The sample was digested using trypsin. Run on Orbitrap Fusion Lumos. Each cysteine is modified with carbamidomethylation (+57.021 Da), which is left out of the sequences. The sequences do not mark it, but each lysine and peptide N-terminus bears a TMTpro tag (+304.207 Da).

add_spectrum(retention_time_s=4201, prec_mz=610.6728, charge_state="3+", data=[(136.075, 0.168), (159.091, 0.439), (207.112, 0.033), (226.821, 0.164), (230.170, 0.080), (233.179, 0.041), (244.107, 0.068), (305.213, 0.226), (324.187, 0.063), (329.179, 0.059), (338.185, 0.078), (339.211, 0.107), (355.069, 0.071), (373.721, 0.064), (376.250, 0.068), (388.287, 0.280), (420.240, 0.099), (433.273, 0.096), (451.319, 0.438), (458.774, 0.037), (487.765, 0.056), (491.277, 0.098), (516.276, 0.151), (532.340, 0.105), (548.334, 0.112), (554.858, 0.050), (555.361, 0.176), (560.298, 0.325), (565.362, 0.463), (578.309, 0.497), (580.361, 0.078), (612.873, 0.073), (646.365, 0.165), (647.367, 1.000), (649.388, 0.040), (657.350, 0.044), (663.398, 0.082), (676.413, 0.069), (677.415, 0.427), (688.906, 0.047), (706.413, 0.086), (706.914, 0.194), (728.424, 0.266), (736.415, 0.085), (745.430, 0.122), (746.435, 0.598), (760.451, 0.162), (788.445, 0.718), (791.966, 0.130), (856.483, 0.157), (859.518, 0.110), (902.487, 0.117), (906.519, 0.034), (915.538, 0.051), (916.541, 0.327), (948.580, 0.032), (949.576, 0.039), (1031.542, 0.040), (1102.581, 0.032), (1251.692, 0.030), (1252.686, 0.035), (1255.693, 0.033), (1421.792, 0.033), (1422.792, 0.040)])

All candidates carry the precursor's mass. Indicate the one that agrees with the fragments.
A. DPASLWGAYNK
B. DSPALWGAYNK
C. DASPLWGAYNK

Best fit: C

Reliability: 99%
Labelled peaks: 136.075 = Y immonium, 159.091 = W immonium, 305.213 = tag ion, 420.240 = b1, 451.319 = y1, 491.277 = b2, 548.334 = y2-NH3, 560.298 = b3-H2O, 565.362 = y2, 578.309 = b3, 657.350 = b4-H2O, 728.424 = y3, 760.451 = a5, 788.445 = b5, 856.483 = y5, 1031.542 = b7, 1102.581 = b8, 1252.686 = y8
Further peaks fit a co-eluting peptide: AGVDVLGISTDKPEK, 4+, precursor 611.12. Ions: 433.273 = b2, 532.340 = b3, 580.361 = y2, 647.367 = b4, 677.415 = y3, 746.435 = b5, 859.518 = b6, 916.541 = b7